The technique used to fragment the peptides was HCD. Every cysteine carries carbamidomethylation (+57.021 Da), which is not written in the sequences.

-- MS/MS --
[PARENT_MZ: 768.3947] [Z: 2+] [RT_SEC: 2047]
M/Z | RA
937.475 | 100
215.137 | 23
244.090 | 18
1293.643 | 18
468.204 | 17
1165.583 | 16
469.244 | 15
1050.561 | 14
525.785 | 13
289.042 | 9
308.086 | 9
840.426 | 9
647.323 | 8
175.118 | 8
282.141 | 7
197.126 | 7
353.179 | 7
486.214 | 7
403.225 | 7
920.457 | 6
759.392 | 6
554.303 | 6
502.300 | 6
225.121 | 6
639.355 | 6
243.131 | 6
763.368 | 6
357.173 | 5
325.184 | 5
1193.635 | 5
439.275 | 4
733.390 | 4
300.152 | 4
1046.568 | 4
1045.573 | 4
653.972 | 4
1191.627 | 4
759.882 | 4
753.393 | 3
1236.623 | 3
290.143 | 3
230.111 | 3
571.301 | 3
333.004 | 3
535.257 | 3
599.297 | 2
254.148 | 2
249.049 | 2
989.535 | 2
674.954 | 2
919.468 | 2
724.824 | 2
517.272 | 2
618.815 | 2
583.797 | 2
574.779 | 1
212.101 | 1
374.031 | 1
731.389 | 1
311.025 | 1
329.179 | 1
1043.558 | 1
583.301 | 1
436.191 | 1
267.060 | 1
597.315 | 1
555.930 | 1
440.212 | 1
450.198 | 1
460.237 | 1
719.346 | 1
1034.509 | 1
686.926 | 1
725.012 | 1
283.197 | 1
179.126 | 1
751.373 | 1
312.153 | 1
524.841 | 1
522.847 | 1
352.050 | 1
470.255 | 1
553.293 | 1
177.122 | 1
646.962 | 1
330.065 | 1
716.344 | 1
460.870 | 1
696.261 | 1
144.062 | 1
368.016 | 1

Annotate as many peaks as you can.
y1 at 175.118, y2 at 290.143, y3 at 403.225, y4 at 502.300, y5 at 639.355, y6 at 753.393, y7 at 840.426, y8 at 937.475, y8++ at 469.244, y9 at 1050.561, y9++ at 525.785, y10 at 1165.583, y10++ at 583.301, y11 at 1236.623, y11++ at 618.815, y12 at 1293.643, y12++ at 647.323, b2 at 243.131, b3 at 300.152, b5 at 486.214, b6 at 599.297, y8-H2O at 919.468, y8-NH3 at 920.457, y8-H2O++ at 460.237, y9-NH3++ at 517.272, y10-NH3++ at 574.779, b2-H2O at 225.121, b3-H2O at 282.141, b4-H2O at 353.179, b5-H2O at 468.204, a2 at 215.137, a6 at 571.301, precursor-H2O++ at 759.392, precursor-NH3++ at 759.882, GAD internal at 244.090, IGAD internal at 357.173, PSNH internal at 436.191, PSNHV internal at 535.257

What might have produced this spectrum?
#1 EIGADLPSNHVIDR - 0.99

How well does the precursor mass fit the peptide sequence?
The deviation from the calculated m/z of 768.3943 is +0.6 ppm.

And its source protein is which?
Protein arginine N-methyltransferase 5 (PRMT5, O14744), residues 207 to 220.